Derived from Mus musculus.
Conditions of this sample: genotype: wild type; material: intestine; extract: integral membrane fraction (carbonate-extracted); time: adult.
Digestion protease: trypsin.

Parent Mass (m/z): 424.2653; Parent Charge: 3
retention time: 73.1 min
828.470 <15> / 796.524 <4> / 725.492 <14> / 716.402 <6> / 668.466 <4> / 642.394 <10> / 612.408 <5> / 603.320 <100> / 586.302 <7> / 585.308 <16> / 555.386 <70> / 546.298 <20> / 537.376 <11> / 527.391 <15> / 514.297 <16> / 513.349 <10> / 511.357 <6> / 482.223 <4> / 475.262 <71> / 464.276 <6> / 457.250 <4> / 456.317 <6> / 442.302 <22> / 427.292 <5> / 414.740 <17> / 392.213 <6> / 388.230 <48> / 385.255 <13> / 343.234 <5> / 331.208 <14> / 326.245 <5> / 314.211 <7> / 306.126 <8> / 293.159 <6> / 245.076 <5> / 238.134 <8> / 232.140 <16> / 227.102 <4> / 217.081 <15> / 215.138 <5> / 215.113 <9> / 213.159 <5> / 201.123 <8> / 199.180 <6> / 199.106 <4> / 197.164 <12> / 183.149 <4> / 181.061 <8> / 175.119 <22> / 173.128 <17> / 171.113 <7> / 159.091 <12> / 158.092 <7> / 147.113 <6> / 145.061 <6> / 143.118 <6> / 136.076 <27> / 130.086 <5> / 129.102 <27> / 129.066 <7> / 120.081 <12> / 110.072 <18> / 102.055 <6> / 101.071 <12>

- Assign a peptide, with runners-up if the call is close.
  KTLVLIGASGVGR (confidence 0.99)

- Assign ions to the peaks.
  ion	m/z
y7	603.32
y5	475.26
b5	555.39
y4	388.23
y1	175.12
b4	442.30
y6	546.30
y2	232.14
y7-H2O	585.31
a5	527.39
y3	331.21
b7	725.49
int GA-CO	101.07
b5-H2O	537.38
y2-NH3	215.11
y5^2+	238.13
int GA	129.07
y1-NH3	158.09
int IG	171.11
y7-H2O^2+	293.16
y8	716.40
int SG	145.06
int IG-CO	143.12
int TLVL	427.29
int TL	215.14
b3	343.23
int LV	213.16
int LVL	326.25
b6	668.47
y5-H2O	457.25
b8	796.52
Probable co-eluting peptide: DETVWEKPLR/3 at m/z 424.89, with b2 245.08, y3 385.26, y4 513.35, y5 642.39, y6 828.47